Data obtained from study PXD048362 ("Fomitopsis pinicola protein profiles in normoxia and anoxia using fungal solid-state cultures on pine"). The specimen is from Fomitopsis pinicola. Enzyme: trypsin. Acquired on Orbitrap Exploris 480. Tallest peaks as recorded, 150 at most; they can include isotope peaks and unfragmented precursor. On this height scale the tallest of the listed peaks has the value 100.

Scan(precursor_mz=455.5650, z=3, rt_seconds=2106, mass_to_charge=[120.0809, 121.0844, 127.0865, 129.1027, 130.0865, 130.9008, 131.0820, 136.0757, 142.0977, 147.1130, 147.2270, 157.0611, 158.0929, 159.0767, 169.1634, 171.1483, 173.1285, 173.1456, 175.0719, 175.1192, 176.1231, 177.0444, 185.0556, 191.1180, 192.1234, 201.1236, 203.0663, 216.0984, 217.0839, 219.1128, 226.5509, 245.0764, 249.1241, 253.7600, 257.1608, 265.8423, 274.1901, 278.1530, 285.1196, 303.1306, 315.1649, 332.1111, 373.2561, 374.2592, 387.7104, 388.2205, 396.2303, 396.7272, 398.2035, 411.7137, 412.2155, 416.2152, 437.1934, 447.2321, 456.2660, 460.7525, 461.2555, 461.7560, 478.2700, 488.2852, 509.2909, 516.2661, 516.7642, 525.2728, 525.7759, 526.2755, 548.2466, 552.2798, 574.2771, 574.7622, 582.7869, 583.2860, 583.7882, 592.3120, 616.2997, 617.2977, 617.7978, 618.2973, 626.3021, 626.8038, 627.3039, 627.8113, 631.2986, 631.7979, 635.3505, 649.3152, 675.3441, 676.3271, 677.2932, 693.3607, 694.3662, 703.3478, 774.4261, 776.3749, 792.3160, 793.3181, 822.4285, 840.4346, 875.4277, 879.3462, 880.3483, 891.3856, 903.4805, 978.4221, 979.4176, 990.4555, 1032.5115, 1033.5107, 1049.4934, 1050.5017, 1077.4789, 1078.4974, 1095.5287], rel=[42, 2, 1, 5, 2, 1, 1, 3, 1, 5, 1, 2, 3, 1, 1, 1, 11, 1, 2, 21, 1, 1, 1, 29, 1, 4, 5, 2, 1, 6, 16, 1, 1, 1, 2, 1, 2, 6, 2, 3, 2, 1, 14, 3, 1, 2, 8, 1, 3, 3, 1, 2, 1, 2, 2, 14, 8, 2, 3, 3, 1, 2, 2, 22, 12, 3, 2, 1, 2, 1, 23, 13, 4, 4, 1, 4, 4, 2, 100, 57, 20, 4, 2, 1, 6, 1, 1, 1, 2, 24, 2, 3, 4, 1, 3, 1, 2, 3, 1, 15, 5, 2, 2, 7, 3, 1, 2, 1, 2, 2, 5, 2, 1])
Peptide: ISDEERFDVVR (prob. 0.99)
Calculated monoisotopic mass: 1363.6732 Da; Precursor error: -0.0 ppm; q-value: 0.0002; Residues whose order the peaks leave open: none
Peak assignments: 175.1192 y1; 274.1901 y2; 373.2561 y3; 488.2852 y4; 635.3505 y5; 396.2303 y6^2; 460.7525 y7^2; 525.2728 y8^2; 582.7869 y9^2; 626.3021 y10^2; 201.1236 b2; 158.0929 y1-NH3; 257.1608 y2-NH3; 774.4261 y6-NH3; 1032.5115 y8-NH3; 516.2661 y8-H2O^2; 574.2771 y9-NH3^2; 617.2977 y10-H2O^2; 173.1285 a2; 175.0719 int(SD-CO); 185.0556 int(SD-H2O); 203.0663 int(SD); 217.0839 int(DE-CO); 245.0764 int(DE); 332.1111 int(SDE); 548.2466 int(ERFD); 120.0809 imm. F; 121.0844 imm. F iso1; 176.1231 y1 iso1; 374.2592 y3 iso1; 461.2555 y7^2 iso1; 461.7560 y7^2 iso2; 516.7642 y8-H2O^2 iso1; 525.7759 y8^2 iso1; 526.2755 y8^2 iso2; 583.2860 y9^2 iso1; 583.7882 y9^2 iso2; 617.7978 y10-H2O^2 iso1; 618.2973 y10-H2O^2 iso2; 626.8038 y10^2 iso1; 627.3039 y10^2 iso2; 627.8113 y10^2 iso3; 1033.5107 y8-NH3 iso1
Likely interfering peptide: AFTNSLMK/2 at m/z 456.24, with 147.1130 y1; 219.1128 b2; 278.1530 y2; 478.2700 y4; 592.3120 y5; 693.3607 y6; 840.4346 y7